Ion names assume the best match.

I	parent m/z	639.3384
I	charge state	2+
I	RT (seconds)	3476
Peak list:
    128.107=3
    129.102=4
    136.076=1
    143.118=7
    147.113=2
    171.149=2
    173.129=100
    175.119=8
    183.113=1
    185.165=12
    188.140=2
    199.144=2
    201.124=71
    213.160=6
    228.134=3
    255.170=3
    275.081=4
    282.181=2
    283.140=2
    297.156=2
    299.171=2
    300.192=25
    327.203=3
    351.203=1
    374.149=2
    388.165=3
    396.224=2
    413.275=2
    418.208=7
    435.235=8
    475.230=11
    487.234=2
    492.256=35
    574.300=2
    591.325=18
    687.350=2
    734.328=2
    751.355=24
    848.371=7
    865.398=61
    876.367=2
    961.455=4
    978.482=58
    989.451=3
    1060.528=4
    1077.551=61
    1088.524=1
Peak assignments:
- y1, 175.12
- y3, 435.24
- y4, 492.26
- y5, 591.33
- y6, 751.36
- y7, 865.40
- y8, 978.48
- y9, 1077.55
- b2, 201.12
- b3, 300.19
- b4, 413.28
- b6, 687.35
- y3-NH3, 418.21
- y4-NH3, 475.23
- y5-NH3, 574.30
- y6-NH3, 734.33
- y7-NH3, 848.37
- y8-NH3, 961.46
- y9-NH3, 1060.53
- b2-H2O, 183.11
- b3-H2O, 282.18
- a2, 173.13
- VV-CO internal, 171.15
- VL-CO internal, 185.17
- VV internal, 199.14
- VL internal, 213.16
- LN internal, 228.13
- NC(+57.02) internal, 275.08
- VLN internal, 327.20
- NC(+57.02)V internal, 374.15
- LNC(+57.02) internal, 388.17
- VLNC(+57.02) internal, 487.23
- imm Y, 136.08
Best hit: TVVLNC(+57.02)VGPYR
How sure: confident
Modifications: carbamidomethylation on C6; Molecular formula: C56H92N16O16S; Calculated mass: 1276.6598 Da; Precursor error: +1.9 ppm; Intensity explained: 94%; Cleavages seen: 8 of 10; Source protein: Saccharopine dehydrogenase-like oxidoreductase (SCCPDH, Q8NBX0)

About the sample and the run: Sample species: Homo sapiens. The method of fragmentation was HCD.